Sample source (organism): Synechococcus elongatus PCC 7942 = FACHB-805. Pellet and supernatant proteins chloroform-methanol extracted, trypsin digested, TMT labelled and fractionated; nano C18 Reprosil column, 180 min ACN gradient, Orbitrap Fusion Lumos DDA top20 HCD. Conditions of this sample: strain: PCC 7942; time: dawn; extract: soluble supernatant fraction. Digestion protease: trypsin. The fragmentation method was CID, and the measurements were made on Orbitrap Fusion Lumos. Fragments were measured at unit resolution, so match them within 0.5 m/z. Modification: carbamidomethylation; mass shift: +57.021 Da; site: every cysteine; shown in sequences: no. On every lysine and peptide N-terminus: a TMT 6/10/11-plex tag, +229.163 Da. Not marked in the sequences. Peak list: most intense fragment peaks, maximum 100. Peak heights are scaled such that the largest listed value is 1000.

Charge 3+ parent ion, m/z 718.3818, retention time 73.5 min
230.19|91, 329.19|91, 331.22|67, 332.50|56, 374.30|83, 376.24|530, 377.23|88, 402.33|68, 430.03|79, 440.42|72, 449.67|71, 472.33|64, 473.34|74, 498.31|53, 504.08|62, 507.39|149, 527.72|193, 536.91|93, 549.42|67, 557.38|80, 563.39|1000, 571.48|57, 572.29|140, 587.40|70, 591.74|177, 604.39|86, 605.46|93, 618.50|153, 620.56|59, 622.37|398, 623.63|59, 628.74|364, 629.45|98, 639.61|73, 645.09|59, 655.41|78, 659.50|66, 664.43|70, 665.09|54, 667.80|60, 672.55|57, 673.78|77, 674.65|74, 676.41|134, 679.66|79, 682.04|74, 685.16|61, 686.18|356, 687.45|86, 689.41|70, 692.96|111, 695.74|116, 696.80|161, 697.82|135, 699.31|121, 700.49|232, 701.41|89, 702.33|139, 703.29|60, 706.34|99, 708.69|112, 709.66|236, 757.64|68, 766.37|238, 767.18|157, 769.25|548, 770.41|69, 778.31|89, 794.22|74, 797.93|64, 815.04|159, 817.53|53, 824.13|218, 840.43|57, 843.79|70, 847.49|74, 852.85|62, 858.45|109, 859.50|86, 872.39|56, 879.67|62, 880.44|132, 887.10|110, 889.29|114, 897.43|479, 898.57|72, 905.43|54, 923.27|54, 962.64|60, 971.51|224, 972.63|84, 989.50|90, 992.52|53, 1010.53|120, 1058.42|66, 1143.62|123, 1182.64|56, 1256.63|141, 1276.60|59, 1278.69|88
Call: VAGTDQGITALQM[+15.9949]DMK, 0.99
Modified residues: oxidation on M13 | Molecular formula: C85[13C]8H159N21[15N]2O30S2 | Error: -1.8 ppm | Intensity explained: 51% | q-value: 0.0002 | Precursor neutral mass: 2152.124 Da | Residues whose order the peaks leave open: A2-G7
Peak labels:
- 329.19: b1
- 376.24: y1
- 377.23: y1 M+1
- 507.39: y2
- 527.72: b9-H2O 2+
- 536.91: b9 2+
- 563.39: b10-H2O 2+
- 572.29: b10 2+
- 591.74: y8 2+
- 604.39: y3-H2O
- 622.37: y3
- 628.74: b11 2+
- 655.41: b5-H2O
- 692.96: b12 2+
- 766.37: b13 2+
- 769.25: y4
- 770.41: y4 M+1
- 815.04: b14-H2O 2+
- 824.13: b14 2+
- 858.45: b7
- 880.44: b15-H2O 2+ or y5-NH3
- 889.29: b15 2+
- 897.43: y5
- 898.57: y5 M+1
- 971.51: b8
- 972.63: b8 M+1
- 992.52: y6-H2O
- 1010.53: y6
- 1143.62: b10
- 1182.64: y8
- 1256.63: b11